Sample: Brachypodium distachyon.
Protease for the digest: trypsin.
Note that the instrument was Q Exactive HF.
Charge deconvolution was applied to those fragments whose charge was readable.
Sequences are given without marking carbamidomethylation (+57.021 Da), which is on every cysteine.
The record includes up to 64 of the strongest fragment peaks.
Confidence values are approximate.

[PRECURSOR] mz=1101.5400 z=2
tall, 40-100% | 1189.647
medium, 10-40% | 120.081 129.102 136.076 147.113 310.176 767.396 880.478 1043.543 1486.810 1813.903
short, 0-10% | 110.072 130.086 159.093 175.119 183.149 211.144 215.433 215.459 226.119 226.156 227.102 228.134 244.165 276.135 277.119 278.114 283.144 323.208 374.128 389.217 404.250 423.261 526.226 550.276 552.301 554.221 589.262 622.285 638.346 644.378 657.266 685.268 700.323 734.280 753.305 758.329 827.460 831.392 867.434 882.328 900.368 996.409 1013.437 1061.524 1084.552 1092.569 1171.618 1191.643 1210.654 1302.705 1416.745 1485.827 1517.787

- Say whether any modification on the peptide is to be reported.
  No, nothing to report.

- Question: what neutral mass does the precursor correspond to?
  2201.065 Da, calculated as (m/z − 1.00728) × 2.

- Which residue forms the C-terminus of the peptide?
  The residue is lysine (K).

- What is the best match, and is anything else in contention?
  GGYFEMTNIPPKTVDEIYK (0.99)

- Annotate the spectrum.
  147.113  y1 +K
310.176  y2 +Y
423.261  y3 +I
552.301  y4 +E
867.434  y7 +TVD
1189.647  y10 +PPK
1302.705  y11 +I
1416.745  y12 +N
278.114  b3 +GGY
554.221  b5 +FE
685.268  b6 +M
900.368  b8 +TN
1013.437  b9 +I
129.102  y1-H2O
130.086  y1-NH3
1171.618  y10-H2O
882.328  b8-H2O
996.409  b9-NH3
526.226  a5
657.266  a6
183.149  internal IP-CO
211.144  internal IP
226.156  internal PK
228.134  internal NI
277.119  internal FE
323.208  internal PPK
638.346  internal PPKTVD
120.081  F immonium
136.076  Y immonium

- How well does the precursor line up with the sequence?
  Error in ppm: -2.7 (calculated m/z 1101.5430).